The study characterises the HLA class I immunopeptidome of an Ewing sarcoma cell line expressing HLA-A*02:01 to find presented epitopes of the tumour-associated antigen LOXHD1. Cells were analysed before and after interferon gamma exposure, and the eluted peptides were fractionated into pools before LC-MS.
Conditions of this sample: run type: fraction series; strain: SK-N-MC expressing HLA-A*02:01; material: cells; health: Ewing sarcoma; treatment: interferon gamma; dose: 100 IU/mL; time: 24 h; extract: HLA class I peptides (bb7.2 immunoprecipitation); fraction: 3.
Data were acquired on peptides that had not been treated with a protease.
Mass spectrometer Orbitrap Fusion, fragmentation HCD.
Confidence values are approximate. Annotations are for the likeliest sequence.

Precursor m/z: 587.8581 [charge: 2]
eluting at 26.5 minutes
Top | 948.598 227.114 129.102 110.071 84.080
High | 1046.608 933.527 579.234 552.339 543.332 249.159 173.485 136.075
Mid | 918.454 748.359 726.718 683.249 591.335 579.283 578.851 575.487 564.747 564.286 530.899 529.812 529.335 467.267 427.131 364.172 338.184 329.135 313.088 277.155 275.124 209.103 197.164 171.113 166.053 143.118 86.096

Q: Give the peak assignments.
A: 227.11 -> y2 +HA, 364.17 -> y3 +H, 564.29 -> y5 +SI, 933.53 -> y9, 467.27 -> y9++, 1046.61 -> y10 +L, 948.60 -> b9, 543.33 -> b10++ +H, 209.10 -> y2-H2O, 338.18 -> y6-NH3++, 578.85 -> precursor-H2O++, 143.12 -> int LG-CO, 171.11 -> int LG, 275.12 -> int HH, 84.08 -> imm K-NH3, 86.10 -> imm L/I, 110.07 -> imm H

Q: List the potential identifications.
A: KLGLAKSIHHA, 99%

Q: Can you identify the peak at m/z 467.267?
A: It is y9++ at m/z 467.267: the last 9 residues (GLAKSIHHA), charge 2+.

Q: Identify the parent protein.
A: Small ribosomal subunit protein uS4 (RPS9, P46781), residues 116 to 126.